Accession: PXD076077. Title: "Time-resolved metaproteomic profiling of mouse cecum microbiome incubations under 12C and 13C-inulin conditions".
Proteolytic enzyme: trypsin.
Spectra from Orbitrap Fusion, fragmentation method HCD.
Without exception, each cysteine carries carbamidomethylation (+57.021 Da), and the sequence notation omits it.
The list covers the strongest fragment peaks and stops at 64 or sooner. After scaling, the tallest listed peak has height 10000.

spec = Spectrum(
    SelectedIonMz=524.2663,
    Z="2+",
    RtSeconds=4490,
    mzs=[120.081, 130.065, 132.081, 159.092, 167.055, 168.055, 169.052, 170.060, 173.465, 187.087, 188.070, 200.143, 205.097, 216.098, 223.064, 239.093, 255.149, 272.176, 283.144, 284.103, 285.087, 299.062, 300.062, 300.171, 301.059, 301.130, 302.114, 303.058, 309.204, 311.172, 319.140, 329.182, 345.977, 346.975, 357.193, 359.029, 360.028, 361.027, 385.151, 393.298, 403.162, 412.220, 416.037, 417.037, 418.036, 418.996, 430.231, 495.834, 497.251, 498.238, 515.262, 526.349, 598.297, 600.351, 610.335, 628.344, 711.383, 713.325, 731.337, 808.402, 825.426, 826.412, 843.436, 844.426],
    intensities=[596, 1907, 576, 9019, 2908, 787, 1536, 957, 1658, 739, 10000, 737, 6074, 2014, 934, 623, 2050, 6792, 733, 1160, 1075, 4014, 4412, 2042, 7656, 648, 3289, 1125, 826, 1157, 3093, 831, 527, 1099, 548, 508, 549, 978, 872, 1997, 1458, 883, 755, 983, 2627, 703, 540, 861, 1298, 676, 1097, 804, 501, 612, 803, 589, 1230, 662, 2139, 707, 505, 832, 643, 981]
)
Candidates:
#1 WLGGTLTNW, probability 99%
Formula: C50H70N12O13
Calculated mass: 1046.5185 Da
Matched intensity: 44%
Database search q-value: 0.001
Specificity: one end was not made by the enzyme
Order taken from the database: W1-L2, G4-T5
Peaks accounted for: 205.097: y_1, 319.140: y_2, 300.171: b_2, 357.193: b_3, 515.262: b_5, 628.344: b_6, 843.436: b_8, 187.087: y_1-H2O, 301.130: y_2-H2O, 302.114: y_2-NH3, 403.162: y_3-NH3, 731.337: y_7-NH3, 844.426: y_8-NH3, 497.251: b_5-H2O, 610.335: b_6-H2O, 711.383: b_7-H2O, 825.426: b_8-H2O, 826.412: b_8-NH3, 272.176: a_2, 600.351: a_6, 216.098: int(GGT), 311.172: int(LTN-H2O), 329.182: int(LTN), 430.231: int(TLTN), 159.092: immonium W